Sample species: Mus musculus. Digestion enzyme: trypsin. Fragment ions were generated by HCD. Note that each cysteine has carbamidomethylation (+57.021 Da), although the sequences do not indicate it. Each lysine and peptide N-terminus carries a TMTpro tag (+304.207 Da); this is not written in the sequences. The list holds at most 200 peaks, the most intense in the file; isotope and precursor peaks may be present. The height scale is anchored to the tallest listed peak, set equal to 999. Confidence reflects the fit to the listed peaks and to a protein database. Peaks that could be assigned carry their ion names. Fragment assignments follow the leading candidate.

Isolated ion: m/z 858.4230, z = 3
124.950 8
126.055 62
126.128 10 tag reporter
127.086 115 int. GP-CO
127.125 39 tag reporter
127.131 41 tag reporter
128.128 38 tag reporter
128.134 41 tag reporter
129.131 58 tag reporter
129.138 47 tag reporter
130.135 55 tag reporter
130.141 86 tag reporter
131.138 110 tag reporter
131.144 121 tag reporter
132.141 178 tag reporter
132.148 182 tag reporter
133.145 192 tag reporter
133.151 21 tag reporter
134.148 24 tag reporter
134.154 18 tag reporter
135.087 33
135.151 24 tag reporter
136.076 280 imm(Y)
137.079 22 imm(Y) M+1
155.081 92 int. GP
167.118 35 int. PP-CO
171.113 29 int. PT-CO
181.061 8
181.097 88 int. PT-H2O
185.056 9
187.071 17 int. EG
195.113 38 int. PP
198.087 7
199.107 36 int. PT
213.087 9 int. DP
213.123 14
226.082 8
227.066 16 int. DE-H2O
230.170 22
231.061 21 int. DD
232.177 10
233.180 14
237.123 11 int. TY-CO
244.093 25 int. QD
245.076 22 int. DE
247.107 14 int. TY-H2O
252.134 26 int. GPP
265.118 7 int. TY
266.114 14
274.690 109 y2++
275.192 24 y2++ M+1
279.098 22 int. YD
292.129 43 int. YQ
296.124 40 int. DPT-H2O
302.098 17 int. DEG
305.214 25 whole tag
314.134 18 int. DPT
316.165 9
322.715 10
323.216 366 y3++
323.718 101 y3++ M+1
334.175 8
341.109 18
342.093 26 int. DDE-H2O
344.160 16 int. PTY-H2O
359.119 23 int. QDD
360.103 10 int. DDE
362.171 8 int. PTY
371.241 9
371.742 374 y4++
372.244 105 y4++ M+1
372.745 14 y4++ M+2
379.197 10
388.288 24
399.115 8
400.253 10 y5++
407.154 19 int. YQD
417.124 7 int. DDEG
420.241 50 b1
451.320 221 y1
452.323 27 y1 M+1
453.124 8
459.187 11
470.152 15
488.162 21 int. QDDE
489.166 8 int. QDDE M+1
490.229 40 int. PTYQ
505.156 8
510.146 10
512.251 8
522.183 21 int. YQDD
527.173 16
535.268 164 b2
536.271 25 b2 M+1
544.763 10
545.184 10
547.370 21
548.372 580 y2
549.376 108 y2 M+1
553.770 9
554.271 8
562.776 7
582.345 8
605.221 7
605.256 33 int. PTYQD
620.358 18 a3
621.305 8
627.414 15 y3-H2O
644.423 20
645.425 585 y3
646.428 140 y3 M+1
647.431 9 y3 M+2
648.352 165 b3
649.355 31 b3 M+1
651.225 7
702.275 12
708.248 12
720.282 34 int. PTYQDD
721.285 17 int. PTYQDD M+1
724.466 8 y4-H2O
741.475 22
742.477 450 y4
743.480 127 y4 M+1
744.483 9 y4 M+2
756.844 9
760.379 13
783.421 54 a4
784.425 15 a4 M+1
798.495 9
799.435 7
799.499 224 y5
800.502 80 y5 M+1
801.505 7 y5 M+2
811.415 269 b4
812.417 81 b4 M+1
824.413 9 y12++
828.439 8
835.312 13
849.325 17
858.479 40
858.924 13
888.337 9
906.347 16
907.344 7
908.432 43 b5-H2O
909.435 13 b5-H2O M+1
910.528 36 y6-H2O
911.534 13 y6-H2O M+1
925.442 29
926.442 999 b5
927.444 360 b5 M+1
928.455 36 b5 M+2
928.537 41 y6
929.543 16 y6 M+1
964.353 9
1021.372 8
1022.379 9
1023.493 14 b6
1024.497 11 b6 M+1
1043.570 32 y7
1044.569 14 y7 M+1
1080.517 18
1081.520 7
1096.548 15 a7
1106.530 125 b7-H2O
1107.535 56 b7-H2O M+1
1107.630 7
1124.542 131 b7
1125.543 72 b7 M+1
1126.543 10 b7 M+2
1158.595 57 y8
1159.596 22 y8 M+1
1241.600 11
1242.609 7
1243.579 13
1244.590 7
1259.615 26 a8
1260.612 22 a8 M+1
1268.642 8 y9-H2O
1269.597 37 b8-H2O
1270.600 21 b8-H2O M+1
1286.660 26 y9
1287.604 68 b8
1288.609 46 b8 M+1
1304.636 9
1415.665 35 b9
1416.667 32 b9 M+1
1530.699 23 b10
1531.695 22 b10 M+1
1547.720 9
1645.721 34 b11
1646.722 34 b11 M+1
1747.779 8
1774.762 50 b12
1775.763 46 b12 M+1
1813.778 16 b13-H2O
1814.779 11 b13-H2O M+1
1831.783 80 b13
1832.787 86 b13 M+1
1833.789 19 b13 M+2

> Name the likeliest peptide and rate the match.
DDLYDPTYQDDEGPPPK [99%]